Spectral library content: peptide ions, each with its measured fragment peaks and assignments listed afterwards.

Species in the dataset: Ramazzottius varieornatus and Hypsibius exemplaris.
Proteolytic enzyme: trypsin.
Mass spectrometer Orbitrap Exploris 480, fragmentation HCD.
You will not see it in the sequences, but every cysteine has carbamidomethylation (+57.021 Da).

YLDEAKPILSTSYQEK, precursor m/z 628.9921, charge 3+
161.737[5]
183.149[7]
200.139[25] "int(AK)"
207.604[5]
229.117[7]
245.078[15] "int(DE)"
245.249[6]
249.160[100] "a2"
276.155[7] "y2"
277.156[21] "b2"
316.113[11] "int(DEA)"
382.008[5]
387.180[5] "y3-17"
388.188[6]
392.186[7] "b3"
404.216[6] "y3"
567.283[9] "y4"
647.353[10] "y11^2"
654.318[11] "y5"
755.355[16] "y6"
804.913[22] "y14^2"
842.396[33] "y7"
861.455[8] "y15^2"
861.971[8]
955.476[16] "y8"
1165.613[84] "y10"
Certainty: 0.99

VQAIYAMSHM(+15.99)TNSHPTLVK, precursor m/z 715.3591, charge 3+
157.133[9]
194.081[13]
211.108[41] "b2-17"
228.134[100] "b2"
245.080[8]
299.171[73] "b3"
313.187[9] "int(QAI)"
348.192[11] "int(AIY)"
372.880[6]
557.265[8]
557.364[46] "y5"
578.283[8]
640.821[8] "y11^2"
676.322[8]
676.660[20]
705.346[7]
749.856[12] "y13^2"
785.385[21] "y14^2"
794.356[8] "b14^2"
827.381[9]
834.914[16] "y15-64^2"
835.415[28] "y15-64^2 iso1"
836.386[12]
858.392[9] "y15-17^2"
866.911[31] "y15^2"
867.410[47] "y15^2 iso1"
891.956[13]
923.449[20] "y16^2"
923.963[19]
926.983[32]
927.471[46]
949.969[11] "y17-18^2"
958.967[44] "y17^2"
959.478[77]
982.478[11]
996.552[14] "y9"
1014.486[12] "y18-17^2"
1023.497[10]
1144.530[9]
1216.640[13] "y11-64"
1296.531[8]
1303.701[9]
1360.599[11]
1367.659[8] "y12"
Certainty: 0.95